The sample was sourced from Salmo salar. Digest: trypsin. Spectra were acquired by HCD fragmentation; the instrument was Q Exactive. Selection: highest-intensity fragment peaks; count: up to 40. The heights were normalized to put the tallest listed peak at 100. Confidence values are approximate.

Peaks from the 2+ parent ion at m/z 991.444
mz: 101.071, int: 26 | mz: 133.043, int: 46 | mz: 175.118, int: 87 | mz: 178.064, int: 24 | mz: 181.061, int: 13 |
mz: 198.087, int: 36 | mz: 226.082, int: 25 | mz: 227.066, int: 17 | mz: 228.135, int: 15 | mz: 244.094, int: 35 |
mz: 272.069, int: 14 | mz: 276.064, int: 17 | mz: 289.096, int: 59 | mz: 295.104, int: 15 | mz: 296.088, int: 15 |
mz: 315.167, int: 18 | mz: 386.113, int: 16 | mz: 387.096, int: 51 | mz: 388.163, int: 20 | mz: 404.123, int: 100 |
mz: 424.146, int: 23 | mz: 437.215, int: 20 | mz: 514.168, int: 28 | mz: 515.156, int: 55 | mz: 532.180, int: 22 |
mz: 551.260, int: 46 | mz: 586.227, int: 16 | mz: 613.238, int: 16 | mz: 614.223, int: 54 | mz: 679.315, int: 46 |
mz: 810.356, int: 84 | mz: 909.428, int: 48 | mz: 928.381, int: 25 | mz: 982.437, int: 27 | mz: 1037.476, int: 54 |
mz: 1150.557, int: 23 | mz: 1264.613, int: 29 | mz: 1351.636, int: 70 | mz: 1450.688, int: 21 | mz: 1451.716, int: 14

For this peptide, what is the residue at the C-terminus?
R, arginine.

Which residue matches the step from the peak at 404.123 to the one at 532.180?
The spacing of 128.057 matches glutamine (Q), whose residue mass is 128.059.

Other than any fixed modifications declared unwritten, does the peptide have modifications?
Yes, this peptide carries carbamidomethylation on C3.

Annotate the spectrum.
y1 at 175.118; y3 at 437.215; y4 at 551.260; y5 at 679.315; y6 at 810.356; y7 at 909.428; y8 at 1037.476; y9 at 1150.557; y10 at 1264.613; y11 at 1351.636; y12 at 1450.688; b2 at 244.094; b3 at 404.123; b4 at 532.180; b2-H2O at 226.082; b2-NH3 at 227.066; b3-H2O at 386.113; b3-NH3 at 387.096; b4-H2O at 514.168; b4-NH3 at 515.156; b5-H2O at 613.238; b5-NH3 at 614.223; b8-NH3 at 928.381; a1 at 101.071; p-H2O++ at 982.437; internal-QV at 228.135; internal-DC(+57.02) at 276.064; internal-C(+57.02)Q at 289.096; internal-QVS at 315.167; internal-C(+57.02)QV at 388.163; imm C(cam) at 133.043

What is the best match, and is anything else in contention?
- QDC(+57.02)QVSNIQVMQNFDR [very high]